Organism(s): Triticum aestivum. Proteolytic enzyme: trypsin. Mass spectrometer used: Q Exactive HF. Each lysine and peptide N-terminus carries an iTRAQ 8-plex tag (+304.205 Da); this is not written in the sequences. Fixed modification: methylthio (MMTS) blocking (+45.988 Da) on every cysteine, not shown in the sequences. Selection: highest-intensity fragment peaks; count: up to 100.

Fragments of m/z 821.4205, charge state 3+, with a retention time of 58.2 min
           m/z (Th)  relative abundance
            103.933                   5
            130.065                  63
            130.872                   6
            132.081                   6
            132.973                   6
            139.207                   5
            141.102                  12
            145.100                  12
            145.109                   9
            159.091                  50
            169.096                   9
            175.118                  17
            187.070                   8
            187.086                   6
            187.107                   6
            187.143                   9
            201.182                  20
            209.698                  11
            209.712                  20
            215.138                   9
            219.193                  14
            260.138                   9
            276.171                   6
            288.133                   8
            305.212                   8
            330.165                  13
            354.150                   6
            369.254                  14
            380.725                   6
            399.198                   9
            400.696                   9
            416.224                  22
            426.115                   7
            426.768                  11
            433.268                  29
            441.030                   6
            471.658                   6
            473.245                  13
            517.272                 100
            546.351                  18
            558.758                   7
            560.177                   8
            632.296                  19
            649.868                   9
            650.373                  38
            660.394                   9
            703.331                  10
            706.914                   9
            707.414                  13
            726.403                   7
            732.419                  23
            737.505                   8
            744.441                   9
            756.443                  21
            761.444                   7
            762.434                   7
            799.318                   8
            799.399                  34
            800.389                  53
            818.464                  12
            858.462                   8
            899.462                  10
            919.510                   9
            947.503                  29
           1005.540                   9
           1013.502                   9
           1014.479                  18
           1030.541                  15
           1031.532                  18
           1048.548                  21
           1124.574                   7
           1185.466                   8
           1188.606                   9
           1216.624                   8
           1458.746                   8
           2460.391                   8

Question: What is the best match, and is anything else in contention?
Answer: QLNTGETWTLDVPADTPSGR (secure)

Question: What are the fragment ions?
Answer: [(517.272, "y(5)"), (800.389, "y(8)"), (159.091, "imm(W)"), (433.268, "b(1)"), (947.503, "b(6)"), (416.224, "y(4)"), (1048.548, "b(7)"), (632.296, "y(6)"), (1031.532, "b(7)-17"), (546.351, "b(2)"), (1014.479, "y(10)"), (175.118, "y(1)"), (1030.541, "b(7)-18"), (330.165, "internal TLD"), (818.464, "b(5)"), (141.102, "internal PA-28"), (899.462, "y(9)"), (703.331, "y(7)"), (919.510, "a(6)"), (400.696, "y(8)^2"), (660.394, "b(3)"), (215.138, "internal TL"), (260.138, "internal TW-28"), (187.143, "internal TL-28"), (169.096, "internal PA"), (399.198, "y(4)-17"), (305.212, "cleaved tag"), (187.070, "internal GE"), (288.133, "internal TW"), (1216.624, "b(8)-18"), (761.444, "b(4)")]

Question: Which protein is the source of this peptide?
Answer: Thaumatin-like protein (LOC123187513, A0A3B6U2C6), residues 50 to 69.

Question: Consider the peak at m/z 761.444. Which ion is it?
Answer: m/z 761.444 = b(4); the first 4 residues (QLNT), charge 1+.

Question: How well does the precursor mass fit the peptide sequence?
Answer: Calc. m/z 821.4203, error +0.2 ppm.